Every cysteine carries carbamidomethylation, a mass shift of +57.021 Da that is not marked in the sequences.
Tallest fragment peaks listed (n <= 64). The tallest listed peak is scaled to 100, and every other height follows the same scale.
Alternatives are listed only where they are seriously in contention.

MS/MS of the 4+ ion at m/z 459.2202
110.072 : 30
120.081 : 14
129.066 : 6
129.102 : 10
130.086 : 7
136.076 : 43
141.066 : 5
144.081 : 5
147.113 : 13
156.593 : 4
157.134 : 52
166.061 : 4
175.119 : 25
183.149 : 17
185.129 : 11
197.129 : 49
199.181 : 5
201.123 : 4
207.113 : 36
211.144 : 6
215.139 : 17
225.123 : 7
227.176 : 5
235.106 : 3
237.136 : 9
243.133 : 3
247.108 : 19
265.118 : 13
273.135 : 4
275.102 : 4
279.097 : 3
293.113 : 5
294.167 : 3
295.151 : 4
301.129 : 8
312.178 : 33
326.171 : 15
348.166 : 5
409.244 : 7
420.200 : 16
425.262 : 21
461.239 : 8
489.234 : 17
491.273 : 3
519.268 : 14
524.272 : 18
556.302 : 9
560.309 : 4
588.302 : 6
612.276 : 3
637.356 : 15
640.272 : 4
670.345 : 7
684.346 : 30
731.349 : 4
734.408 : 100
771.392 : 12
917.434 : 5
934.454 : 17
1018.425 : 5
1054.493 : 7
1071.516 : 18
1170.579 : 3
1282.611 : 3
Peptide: ELEYEVHYTNMIHR
Confidence: high
Calculated mass: 1832.8516 Da | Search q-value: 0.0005 | Observed mass: 1832.852 Da
Fragment assignments: 175.119 is y1, 312.178 is y2, 156.593 is y2(2+), 425.262 is y3, 556.302 is y4, 670.345 is y5, 771.392 is y6, 934.454 is y7, 1071.516 is y8, 1170.579 is y9, 243.133 is b2, 294.167 is y2-18, 295.151 is y2-17, 917.434 is y7-17, 1054.493 is y8-17, 1282.611 is y10-17, 225.123 is b2-18, 215.139 is a2, 110.072 is immonium H, 136.076 is immonium Y

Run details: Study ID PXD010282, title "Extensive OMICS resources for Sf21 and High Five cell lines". The study's record names Spodoptera frugiperda and Trichoplusia ni. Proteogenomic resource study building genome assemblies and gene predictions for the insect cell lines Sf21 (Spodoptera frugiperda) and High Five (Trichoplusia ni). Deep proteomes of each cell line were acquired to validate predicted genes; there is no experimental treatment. Enzymatic digestion was performed using trypsin. Multiply charged fragments may be listed at their singly charged m/z, since the data were charge-deconvoluted.